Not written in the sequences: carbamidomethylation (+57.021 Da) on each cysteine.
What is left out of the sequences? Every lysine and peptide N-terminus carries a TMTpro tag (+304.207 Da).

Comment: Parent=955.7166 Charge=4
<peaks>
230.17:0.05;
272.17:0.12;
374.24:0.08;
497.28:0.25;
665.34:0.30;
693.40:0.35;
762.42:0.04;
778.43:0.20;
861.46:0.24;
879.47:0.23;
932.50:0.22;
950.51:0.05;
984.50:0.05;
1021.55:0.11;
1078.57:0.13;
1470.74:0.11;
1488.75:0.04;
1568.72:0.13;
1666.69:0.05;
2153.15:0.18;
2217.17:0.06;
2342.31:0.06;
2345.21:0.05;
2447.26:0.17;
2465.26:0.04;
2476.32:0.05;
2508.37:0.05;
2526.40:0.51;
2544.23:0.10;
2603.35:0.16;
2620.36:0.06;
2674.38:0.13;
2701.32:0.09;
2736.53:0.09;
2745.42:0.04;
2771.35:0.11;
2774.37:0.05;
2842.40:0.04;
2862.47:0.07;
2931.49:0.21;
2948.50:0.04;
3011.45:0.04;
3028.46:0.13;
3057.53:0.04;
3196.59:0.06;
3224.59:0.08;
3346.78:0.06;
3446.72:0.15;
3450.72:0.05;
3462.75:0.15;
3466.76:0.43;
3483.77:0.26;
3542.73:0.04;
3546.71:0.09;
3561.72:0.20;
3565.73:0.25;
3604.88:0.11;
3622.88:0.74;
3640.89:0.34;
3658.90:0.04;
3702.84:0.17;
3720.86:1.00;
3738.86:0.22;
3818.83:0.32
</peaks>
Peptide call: STGDITAAGVTEANKEPRS[Phospho]QEES[Phospho]PVPQPR - 0.70 or STGDITAAGVT[Phospho]EANKEPRSQEES[Phospho]PVPQPR - 0.15
Observed mass: 3818.837 Da
Peak assignments (first sequence):
m/z 272.17: y2
m/z 497.28: y4
m/z 693.40: y6
m/z 1666.69: y13
m/z 665.34: b4
m/z 778.43: b5
m/z 879.47: b6
m/z 950.51: b7
m/z 1021.55: b8
m/z 1078.57: b9
m/z 762.42: y7-H3PO4
m/z 1568.72: y13-H3PO4
m/z 2701.32: y21-H3PO4
m/z 3057.53: y25-H3PO4
m/z 861.46: b6-H2O
m/z 932.50: b7-H2O
m/z 2476.32: b19-H3PO4
m/z 2862.47: b22-H3PO4
m/z 3450.72: b27-H3PO4

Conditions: Biological source: Rattus norvegicus. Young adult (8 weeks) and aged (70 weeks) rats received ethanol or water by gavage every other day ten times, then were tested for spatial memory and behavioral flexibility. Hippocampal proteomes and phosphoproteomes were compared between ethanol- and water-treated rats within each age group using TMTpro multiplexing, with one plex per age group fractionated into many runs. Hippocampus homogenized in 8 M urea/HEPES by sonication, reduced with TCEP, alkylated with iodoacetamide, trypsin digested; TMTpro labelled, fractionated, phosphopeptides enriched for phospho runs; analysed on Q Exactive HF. Experimental condition: material: hippocampus; time: aged (70 weeks old at start); extract: phosphopeptide enrichment; tmt mix: ethanol gavage and water gavage rats; fraction: 4. Digestion was done with trypsin. Instrument for these spectra: Q Exactive HF.